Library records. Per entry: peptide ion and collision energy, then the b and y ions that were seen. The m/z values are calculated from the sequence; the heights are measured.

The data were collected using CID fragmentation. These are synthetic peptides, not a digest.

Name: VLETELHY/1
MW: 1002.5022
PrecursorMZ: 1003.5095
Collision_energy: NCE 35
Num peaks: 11
319.140 12 y2
342.202 3 b3
432.224 9 y3
443.250 3 b4
561.267 3 y4
572.293 7 b5
662.314 9 y5
685.377 12 b6
791.357 5 y6
822.436 100 b7
904.441 2 y7

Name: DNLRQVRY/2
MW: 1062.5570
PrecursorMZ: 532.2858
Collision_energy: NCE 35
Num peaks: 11
182.081 3 y1
230.077 3 b2
338.182 3 y2
417.751 2 y6 2+
437.251 2 y3
441.749 12 b7 2+
474.772 100 y7 2+
499.262 3 b4
565.309 6 y4
627.321 2 b5
726.389 5 b6

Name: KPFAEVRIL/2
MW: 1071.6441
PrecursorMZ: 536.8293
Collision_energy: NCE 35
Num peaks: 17
226.155 17 b2
245.186 10 y2
350.721 2 y6 2+
373.223 3 b3
401.287 4 y3
414.740 13 b7 2+
424.255 3 y7 2+
444.261 4 b4
471.282 18 b8 2+
472.782 100 y8 2+
500.355 35 y4
573.303 16 b5
629.398 16 y5
672.372 2 b6
700.435 47 y6
847.504 57 y7
944.556 72 y8

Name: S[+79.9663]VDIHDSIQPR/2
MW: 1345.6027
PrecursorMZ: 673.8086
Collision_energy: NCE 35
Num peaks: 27
267.074 3 b2
272.172 72 y2
358.190 4 y6 2+
374.139 3 b6 2+
382.101 27 b3
400.230 45 y3
417.655 3 b7 2+
426.720 65 y7 2+
474.197 6 b8 2+
483.262 98 y8 2+
495.185 7 b4
513.314 16 y4
538.226 5 b9 2+
540.775 100 y9 2+
586.753 7 b10 2+
590.309 93 y10 2+
600.346 50 y5
632.244 24 b5
715.373 81 y6
747.271 21 b6
834.303 9 b7
852.432 84 y7
947.387 8 b8
965.516 18 y8
1075.446 24 b9
1080.543 6 y9
1172.498 2 b10

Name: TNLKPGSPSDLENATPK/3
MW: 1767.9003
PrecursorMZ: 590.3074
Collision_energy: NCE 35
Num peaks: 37
216.098 16 b2
229.142 2 b4 2+
244.166 19 y2
329.182 13 b3
330.172 2 y6 2+
345.213 21 y3
386.714 6 y7 2+
398.222 10 b8 2+
416.250 4 y4
441.738 8 b9 2+
444.227 5 y8 2+
457.277 7 b4
499.251 29 b10 2+
530.293 27 y5
536.269 63 y10 2+
554.330 3 b5
555.793 14 b11 2+
579.786 4 y11 2+
611.351 7 b6
620.314 12 b12 2+
656.823 38 y13 2+
659.336 53 y6
677.336 6 b13 2+
698.383 31 b7
712.854 22 b14 2+
720.870 20 y14 2+
763.378 30 b15 2+
772.420 19 y7
777.412 100 y15 2+
795.436 2 b8
811.905 2 b16 2+
834.434 6 y16 2+
882.468 6 b9
887.447 16 y8
974.479 5 y9
997.495 9 b10
1071.532 2 y10